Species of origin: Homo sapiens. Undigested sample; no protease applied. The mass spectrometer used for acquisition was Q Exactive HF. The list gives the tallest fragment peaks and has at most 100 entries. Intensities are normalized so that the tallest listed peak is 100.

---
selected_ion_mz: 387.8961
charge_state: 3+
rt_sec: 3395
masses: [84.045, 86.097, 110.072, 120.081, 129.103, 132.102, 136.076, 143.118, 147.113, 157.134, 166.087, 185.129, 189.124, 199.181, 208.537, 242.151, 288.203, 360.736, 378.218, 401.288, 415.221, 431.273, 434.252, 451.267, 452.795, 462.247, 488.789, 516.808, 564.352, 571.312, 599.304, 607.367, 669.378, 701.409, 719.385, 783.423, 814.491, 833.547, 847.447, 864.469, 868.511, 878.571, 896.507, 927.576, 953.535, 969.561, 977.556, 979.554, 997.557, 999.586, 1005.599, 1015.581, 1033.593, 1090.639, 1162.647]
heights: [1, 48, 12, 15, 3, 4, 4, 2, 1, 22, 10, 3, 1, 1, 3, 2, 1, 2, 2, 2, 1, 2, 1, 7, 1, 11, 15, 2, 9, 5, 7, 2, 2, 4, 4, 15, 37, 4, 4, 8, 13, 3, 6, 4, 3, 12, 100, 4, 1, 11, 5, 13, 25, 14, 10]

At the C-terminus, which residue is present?
Tyrosine, symbol Y.

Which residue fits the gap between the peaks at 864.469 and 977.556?
Measured gap 113.087 versus residue mass 113.084: a match to leucine or isoleucine (L/I).

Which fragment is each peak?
{"y3": 451.267, "y4": 607.367, "y6": 864.469, "y7": 977.556, "y8": 1090.639, "b2": 185.129, "y5-NH3": 719.385, "y6-NH3": 847.447, "a2": 157.134, "int(IQ)": 242.151, "imm. E-H2O": 84.045, "imm. L/I": 86.097, "imm. Y": 136.076}

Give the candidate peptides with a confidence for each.
AIIQERLRY - secure
Likely co-fragmented peptide: RQLDRNLTF (3+), giving y1 166.087, b5 669.378, b6 783.423, b7 896.507, b8 997.557